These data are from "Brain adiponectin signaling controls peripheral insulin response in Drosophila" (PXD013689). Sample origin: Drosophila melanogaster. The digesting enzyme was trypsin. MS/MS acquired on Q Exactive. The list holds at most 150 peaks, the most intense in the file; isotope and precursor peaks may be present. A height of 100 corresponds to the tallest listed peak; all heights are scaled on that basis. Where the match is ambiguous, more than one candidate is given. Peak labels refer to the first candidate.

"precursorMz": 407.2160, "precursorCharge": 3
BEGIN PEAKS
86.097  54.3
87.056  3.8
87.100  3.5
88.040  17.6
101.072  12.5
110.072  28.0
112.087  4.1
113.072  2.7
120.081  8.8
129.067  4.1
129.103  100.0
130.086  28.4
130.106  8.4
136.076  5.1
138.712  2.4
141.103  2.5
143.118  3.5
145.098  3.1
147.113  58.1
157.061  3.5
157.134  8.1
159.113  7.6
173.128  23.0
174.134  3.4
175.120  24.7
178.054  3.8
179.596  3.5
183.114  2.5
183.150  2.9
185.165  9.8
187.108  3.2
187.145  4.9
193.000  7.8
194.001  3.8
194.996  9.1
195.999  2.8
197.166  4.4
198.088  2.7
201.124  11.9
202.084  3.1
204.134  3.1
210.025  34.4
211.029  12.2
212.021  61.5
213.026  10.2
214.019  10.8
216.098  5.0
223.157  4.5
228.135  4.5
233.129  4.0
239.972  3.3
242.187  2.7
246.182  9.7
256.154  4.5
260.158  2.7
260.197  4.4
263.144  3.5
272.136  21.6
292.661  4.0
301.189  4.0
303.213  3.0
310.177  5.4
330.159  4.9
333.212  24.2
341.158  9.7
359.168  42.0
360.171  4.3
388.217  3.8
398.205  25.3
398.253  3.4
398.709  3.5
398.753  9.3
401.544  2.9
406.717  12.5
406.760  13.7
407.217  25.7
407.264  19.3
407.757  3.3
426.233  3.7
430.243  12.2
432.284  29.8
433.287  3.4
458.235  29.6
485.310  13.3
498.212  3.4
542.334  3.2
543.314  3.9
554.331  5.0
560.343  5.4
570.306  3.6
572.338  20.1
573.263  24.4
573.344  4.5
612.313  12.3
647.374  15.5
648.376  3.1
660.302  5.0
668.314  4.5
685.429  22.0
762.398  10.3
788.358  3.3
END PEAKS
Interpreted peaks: 88.04: imm. D, 101.07: imm. Q, 112.09: imm. R-NH3, 129.10: y1-H2O, 130.09: y1-NH3, 130.11: y1-H2O iso1, 147.11: y1, 246.18: y2, 272.14: b2, 333.21: y3, 341.16: b3-H2O, 359.17: b3, 360.17: b3 iso1, 401.54: prec-NH3³⁺, 407.22: prec³⁺, 430.24: a4, 432.28: y4, 433.29: y4 iso1, 458.24: b4, 542.33: y5-H2O, 543.31: y5-NH3, 560.34: y5, 573.26: b5, 647.37: y6, 648.38: y6 iso1, 660.30: b6, 762.40: y7, 788.36: b7
Candidates:
* RN[Deamidated]SVDSQVSVK, 99%
PTMs: deamidation on N2
Share of listed intensity explained: 44%
From protein: Protein smoothened (smo, P91682)
Measured neutral mass: 1218.626 Da
Residues the ladder does not order: R1-N2